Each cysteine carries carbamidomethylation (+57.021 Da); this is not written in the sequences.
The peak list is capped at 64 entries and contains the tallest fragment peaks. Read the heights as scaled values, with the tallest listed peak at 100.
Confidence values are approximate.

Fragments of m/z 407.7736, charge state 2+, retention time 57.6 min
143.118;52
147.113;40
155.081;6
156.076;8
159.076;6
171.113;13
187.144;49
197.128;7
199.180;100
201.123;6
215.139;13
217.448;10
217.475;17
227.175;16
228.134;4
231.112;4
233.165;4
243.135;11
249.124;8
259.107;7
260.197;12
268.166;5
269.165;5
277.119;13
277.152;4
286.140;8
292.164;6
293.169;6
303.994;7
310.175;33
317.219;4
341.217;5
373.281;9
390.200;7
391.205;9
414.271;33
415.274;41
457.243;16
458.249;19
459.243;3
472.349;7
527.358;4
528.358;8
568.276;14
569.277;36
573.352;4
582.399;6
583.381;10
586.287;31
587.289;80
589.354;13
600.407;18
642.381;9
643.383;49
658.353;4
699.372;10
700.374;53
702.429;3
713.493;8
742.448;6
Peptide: TLQVLIK
Conf.: favoured, 80%
Could also be: TIQVILK, outside chance, 15%
Leucine and isoleucine cannot be told apart here.
Neutral mass: 813.533 Da
Peaks accounted for (top candidate): 147.11 = y1 | 187.14 = a2 | 197.13 = b2-H2O | 215.14 = b2 | 260.20 = y2 | 373.28 = y3 | 472.35 = y4 | 583.38 = y5-NH3 | 600.41 = y5 | 713.49 = y6
Likely co-fragmented peptide: AVDIPGLK, charge 2, m/z 406.75; its peaks: 171.11 = b2 | 286.14 = b3 | 317.22 = y3 | 414.27 = y4 | 527.36 = y5 | 642.38 = y6

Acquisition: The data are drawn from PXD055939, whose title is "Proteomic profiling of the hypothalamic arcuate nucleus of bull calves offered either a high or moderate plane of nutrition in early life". The sample comes from Bos taurus. The proteins had been digested by trypsin. Fragmentation was carried out by HCD, with Q Exactive HF as the instrument.